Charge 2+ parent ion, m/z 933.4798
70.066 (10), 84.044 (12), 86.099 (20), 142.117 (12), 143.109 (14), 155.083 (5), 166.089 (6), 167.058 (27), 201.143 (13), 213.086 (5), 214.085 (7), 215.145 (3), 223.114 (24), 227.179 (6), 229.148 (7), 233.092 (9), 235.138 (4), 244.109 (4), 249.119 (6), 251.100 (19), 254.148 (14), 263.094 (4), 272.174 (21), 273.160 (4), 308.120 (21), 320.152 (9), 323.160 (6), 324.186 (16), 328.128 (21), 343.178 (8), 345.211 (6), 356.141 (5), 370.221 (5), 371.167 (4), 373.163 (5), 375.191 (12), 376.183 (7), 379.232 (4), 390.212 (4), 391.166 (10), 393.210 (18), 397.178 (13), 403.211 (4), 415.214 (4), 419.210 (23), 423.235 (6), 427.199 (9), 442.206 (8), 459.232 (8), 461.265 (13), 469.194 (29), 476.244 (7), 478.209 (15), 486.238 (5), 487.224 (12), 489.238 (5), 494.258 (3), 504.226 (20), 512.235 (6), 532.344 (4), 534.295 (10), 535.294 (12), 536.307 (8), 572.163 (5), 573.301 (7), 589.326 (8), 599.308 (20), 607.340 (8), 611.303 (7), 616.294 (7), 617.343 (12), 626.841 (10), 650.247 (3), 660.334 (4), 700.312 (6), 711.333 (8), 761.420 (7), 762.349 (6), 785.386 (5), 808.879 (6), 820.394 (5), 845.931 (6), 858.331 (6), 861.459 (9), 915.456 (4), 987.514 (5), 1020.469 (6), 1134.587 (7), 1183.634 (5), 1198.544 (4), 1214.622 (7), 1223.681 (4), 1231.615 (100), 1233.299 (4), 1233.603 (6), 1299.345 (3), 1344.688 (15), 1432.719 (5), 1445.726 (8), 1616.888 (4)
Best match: SYGLTLPSWTNNIFPR - 99%
Modifications: none
Molecular formula: C87H128N22O24
Intensity explained: 34%
Bonds covered: 9 of 15
Ions assigned: 70.07 immonium P | 86.10 immonium L/I | 223.11 a2 | 233.09 b2-H2O | 251.10 b2 | 272.17 y2 | 308.12 b3 | 371.17 internal-PSW | 403.21 b4-H2O | 489.24 internal-NNIF | 504.23 b5-H2O | 532.34 y4 | 616.29 y10^2 | 617.34 b6-H2O | 861.46 y7 | 987.51 b9-H2O | 1134.59 y9 | 1214.62 y10-NH3 | 1231.62 y10 | 1344.69 y11 | 1445.73 y12

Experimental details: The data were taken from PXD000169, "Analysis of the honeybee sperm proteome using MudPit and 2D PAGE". Sample: Apis mellifera. Sample conditions: material: sperm; time: adult male, 2-3 weeks after emergence; method: MudPIT, strong cation exchange then C18, Agilent QTOF. The proteins were cleaved with trypsin.